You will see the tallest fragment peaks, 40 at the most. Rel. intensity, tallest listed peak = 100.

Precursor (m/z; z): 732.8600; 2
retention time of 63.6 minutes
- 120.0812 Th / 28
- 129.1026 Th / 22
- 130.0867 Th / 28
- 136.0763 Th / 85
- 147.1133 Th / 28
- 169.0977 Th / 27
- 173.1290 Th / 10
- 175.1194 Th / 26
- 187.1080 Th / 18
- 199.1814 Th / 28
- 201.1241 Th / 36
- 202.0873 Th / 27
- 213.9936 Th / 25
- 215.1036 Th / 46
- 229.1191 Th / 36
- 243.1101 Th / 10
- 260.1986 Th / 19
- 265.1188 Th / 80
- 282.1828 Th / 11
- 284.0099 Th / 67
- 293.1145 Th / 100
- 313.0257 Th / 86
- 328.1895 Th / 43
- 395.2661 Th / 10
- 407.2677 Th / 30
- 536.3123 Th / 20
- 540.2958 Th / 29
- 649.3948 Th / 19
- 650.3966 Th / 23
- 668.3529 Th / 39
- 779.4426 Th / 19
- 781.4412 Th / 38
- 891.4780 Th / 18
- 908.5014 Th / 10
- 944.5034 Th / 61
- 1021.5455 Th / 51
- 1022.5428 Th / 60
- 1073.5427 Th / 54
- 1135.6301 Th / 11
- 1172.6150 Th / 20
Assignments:
175.1194 y1 +R
540.2958 y4 +FAF
668.3529 y5 +Q
781.4412 y6 +L
944.5034 y7 +Y
1073.5427 y8 +E
1172.6150 y9 +V
293.1145 b2 +YE
265.1188 a2
201.1241 internal EV-CO
229.1191 internal EV
120.0812 imm F
136.0763 imm Y
Possible identities:
#1 YEVEYLQFAFR - 0.99
Modified residues: none
Mass error: -2.1 ppm
Share of listed intensity explained: 45%
Bond coverage: 7 of 10
Protein match: TBC1 domain family member 22B (TBC1D22B, Q9NU19)
Order not fixed by the main ion series: Y1-E2, F8-F10

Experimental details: The biological material was derived from Homo sapiens. Protease for the digest: trypsin. Spectra were acquired by HCD fragmentation.